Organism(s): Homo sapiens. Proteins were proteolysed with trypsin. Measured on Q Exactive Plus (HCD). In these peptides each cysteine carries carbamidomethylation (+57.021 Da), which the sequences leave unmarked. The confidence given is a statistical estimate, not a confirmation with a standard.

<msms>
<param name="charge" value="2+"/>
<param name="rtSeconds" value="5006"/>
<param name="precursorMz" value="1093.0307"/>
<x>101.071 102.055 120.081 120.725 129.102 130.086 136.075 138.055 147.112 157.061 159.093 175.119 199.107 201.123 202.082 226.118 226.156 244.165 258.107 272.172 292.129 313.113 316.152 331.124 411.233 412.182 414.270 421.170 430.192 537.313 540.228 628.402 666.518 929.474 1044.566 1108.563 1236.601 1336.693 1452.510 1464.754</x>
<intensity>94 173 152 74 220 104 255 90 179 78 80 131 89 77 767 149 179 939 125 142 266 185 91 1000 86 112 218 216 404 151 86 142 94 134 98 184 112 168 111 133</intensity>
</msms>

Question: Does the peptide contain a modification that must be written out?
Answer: Yes. On the peptide: oxidation on M11.

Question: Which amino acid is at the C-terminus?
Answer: K, lysine.

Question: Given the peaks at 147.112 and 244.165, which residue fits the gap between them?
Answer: The observed gap, 97.053, agrees with the residue mass of proline (P), 97.053.

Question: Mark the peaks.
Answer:
| m/z | ion |
|---|---|
| 147.112 | y_1 +K |
| 244.165 | y_2 +P |
| 414.270 | y_4 +GI |
| 628.402 | y_6 +TL |
| 1108.563 | y_10 |
| 202.082 | b_2 +NS |
| 331.124 | b_3 +E |
| 430.192 | b_4 +V |
| 129.102 | y_1-H2O |
| 130.086 | y_1-NH3 |
| 226.156 | y_2-H2O |
| 1044.566 | y_10-CH4SO |
| 313.113 | b_3-H2O |
| 412.182 | b_4-H2O |
| 258.107 | QE internal |
| 292.129 | YQ internal |
| 316.152 | SEV internal |
| 421.170 | YQE internal |
| 101.071 | Q immonium |
| 102.055 | E immonium |
| 120.081 | F immonium |
| 136.075 | Y immonium |

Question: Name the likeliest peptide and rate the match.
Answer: NSEVYQEVQAM(ox)FDTLGIPK
Confidence: 99%
Alternative assignments: none in contention

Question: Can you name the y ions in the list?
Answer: y1, y2, y4, y6 and y10.

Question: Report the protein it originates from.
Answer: Protein FAM98B (FAM98B, Q52LJ0), residues 143 to 161.